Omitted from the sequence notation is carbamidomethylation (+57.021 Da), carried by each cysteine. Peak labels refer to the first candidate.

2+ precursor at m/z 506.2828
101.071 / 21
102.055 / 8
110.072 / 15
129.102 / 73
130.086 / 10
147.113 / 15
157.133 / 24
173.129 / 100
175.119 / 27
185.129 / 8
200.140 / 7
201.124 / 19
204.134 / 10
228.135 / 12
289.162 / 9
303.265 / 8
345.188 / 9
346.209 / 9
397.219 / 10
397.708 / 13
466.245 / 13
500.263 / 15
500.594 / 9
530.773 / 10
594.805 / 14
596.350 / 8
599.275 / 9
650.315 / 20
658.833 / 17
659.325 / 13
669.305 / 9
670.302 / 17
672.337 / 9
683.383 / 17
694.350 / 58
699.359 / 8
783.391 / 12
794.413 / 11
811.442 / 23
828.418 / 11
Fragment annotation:
147.11	y1
204.13	y2
346.21	y4
596.35	y6
683.38	y7
811.44	y8
201.12	b2
129.10	y1-H2O
130.09	y1-NH3
794.41	y8-NH3
397.22	y8-H2O++
397.71	y8-NH3++
173.13	a2
101.07	imm Q
110.07	imm H
Best hit: TVQSHLAAGK [very strong, 99%]
Elemental formula: C43H74N14O14
Intensity explained: 50%
Cleavages seen: 6 of 9
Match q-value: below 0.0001
Stretches of unproven order: T1-V2, H5-L6

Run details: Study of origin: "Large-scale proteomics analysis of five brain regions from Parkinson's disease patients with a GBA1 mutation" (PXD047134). The biological source of the sample is Homo sapiens. Recorded for this sample: material: brain tissue; clinical group: control. Protein digestion was performed with trypsin. Instrument and fragmentation method: Q Exactive HF, HCD.